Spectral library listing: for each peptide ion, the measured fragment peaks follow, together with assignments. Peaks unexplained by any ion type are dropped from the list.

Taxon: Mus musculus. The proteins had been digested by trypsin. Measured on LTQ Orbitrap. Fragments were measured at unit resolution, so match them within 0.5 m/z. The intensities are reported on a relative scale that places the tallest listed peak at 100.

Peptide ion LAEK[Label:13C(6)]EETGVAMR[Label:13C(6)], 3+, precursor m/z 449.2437
185.09 11 b(2)
241.72 4 y(4)++
312.33 12 y(2)
320.85 4 y(6)++
383.28 58 y(3)
384.37 3 y(3) isotope
404.18 10 b(7)++
423.79 9 b(8)-H2O++
432.86 7 b(8)++
473.20 13 b(9)-H2O++
482.34 27 y(4)
516.99 10 y(9)++
539.53 17 y(5)
572.42 54 y(10)-H2O++
581.31 100 y(10)++
607.82 12 y(11)-H2O++
616.94 38 y(11)++
640.45 2 y(6)
807.39 6 b(7)
864.50 11 b(8)
865.43 2 b(8) isotope
898.49 2 y(8)
Match probability: 0.99

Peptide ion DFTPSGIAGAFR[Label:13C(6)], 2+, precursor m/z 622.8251
235.19 11 a(2)
263.08 9 b(2)
346.05 3 b(3)-H2O
364.18 20 b(3)
441.30 30 y(9)++
456.25 10 y(4)
482.64 27 y(10)-H2O++
491.68 28 y(10)++
527.08 16 y(5)
530.12 3 b(5)-H2O
565.12 13 y(11)++
613.64 100 parent-H2O++
640.34 3 y(6)
697.42 4 y(7)
700.32 8 b(7)-H2O
718.20 8 b(7)
784.44 4 y(8)
789.32 3 b(8)
881.35 71 y(9)
882.30 9 y(9) isotope
917.27 7 b(10)
982.48 7 y(10)
Match probability: 0.99

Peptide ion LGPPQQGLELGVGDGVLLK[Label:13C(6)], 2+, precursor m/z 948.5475
535.39 10 y(5)
621.40 2 b(6)
707.52 8 y(7)
708.59 2 y(7) isotope
791.48 3 b(8)
792.56 2 b(8) isotope
806.70 3 y(8)
807.69 2 y(8) isotope
863.53 100 y(9)
920.66 3 b(9)
921.57 2 b(9) isotope
939.57 3 parent-H2O++
976.58 8 y(10)
977.68 2 y(10) isotope
1033.67 6 b(10)
1034.68 2 b(10) isotope
1105.68 8 y(11)
1106.69 3 y(11) isotope
1189.57 6 b(12)
1190.72 3 b(12) isotope
1275.83 6 y(13)
1276.86 4 y(13) isotope
1361.68 7 b(14)
1362.77 4 b(14) isotope
1386.79 2 y(14)-NH3
1403.90 2 y(14)
1517.70 3 b(16)
1628.92 5 y(16)
1629.91 2 y(16) isotope
Match probability: 0.99

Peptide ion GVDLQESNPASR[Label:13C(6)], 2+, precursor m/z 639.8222
268.29 10 y(2)
272.19 14 b(3)
339.27 3 y(3)
385.18 15 b(4)
419.43 6 y(4)-NH3
436.41 100 y(4)
495.45 8 b(5)-H2O or y(9)-H2O++
504.25 9 y(9)++
513.34 24 b(5)
550.45 46 y(5)
552.82 8 y(10)-H2O++
561.99 12 y(10)++
619.34 10 y(6)-H2O
630.81 71 parent-H2O++
711.41 8 b(7)-H2O
729.36 16 b(7)
748.43 8 y(7)-H2O
749.44 9 y(7)-NH3
766.53 100 y(7)
825.41 19 b(8)-H2O
843.43 41 b(8)
876.44 5 y(8)-H2O
877.50 7 y(8)-NH3
894.44 77 y(8)
994.45 6 b(10)-NH3
1007.73 6 y(9)
1011.50 17 b(10)
1080.45 5 b(11)-H2O
1098.45 10 b(11)
1122.69 6 y(10)
Match probability: 0.99

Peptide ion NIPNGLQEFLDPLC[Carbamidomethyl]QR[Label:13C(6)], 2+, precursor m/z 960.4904
469.23 1 y(3)
679.34 26 y(5)
680.49 4 y(5) isotope
794.40 11 y(6)
795.43 2 y(6) isotope
847.20 100 y(14)++
866.48 1 b(8)
907.60 3 y(7)
908.76 1 y(7) isotope
1054.62 3 y(8)
1109.54 2 b(10)-NH3
1126.60 4 b(10)
1127.57 2 b(10) isotope
1183.51 2 y(9)
1241.58 10 b(11)
1242.60 4 b(11) isotope
1311.64 2 y(10)
Match probability: 0.99

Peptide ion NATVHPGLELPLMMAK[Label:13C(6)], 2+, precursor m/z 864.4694
269.14 4 b(3)-H2O
495.21 7 a(5)
505.20 8 b(5)-H2O
523.24 14 b(5)
603.47 10 y(11)++
671.93 13 y(12)++
696.15 17 y(6)
772.00 24 y(14)++
790.36 6 b(8)
809.29 7 y(7)
810.28 3 y(7) isotope
938.32 3 y(8)
1032.26 17 b(10)
1051.34 5 y(9)
1108.46 17 y(10)
1205.41 100 y(11)
1206.39 34 y(11) isotope
1342.46 11 y(12)
1343.51 10 y(12) isotope
Match probability: 0.99